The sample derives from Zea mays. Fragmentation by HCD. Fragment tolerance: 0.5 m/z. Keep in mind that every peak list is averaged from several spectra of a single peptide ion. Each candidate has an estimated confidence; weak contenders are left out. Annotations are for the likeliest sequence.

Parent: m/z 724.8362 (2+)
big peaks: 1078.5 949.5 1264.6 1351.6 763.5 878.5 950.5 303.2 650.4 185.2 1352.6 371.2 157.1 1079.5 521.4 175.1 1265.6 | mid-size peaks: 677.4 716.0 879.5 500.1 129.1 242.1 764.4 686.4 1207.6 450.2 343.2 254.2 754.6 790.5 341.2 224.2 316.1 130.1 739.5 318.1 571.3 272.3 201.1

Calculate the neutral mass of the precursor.
Computed: 1447.658 Da. Method: (m/z − 1.00728) × 2.

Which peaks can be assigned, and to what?
157.1: a2, 175.1: y1, 185.2: b2, 224.2: b3-H2O, 242.1: b3, 303.2: y2, 343.2: a4, 371.2: b4, 450.2: y3, 500.1: b5, 521.4: y4, 571.3: b6, 650.4: y5, 686.4: b7, 716.0: precursor-H2O++, 763.5: y6, 764.4: y6 M+1, 878.5: y7, 879.5: y7 M+1, 949.5: y8, 950.5: y8 M+1, 1078.5: y9, 1079.5: y9 M+1, 1207.6: y10, 1264.6: y11, 1265.6: y11 M+1, 1351.6: y12, 1352.6: y12 M+1

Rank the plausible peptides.
PSGEEADLEAFQR
Chance of being right: 0.99

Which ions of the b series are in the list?
b2, b3, b4, b5, b6 and b7.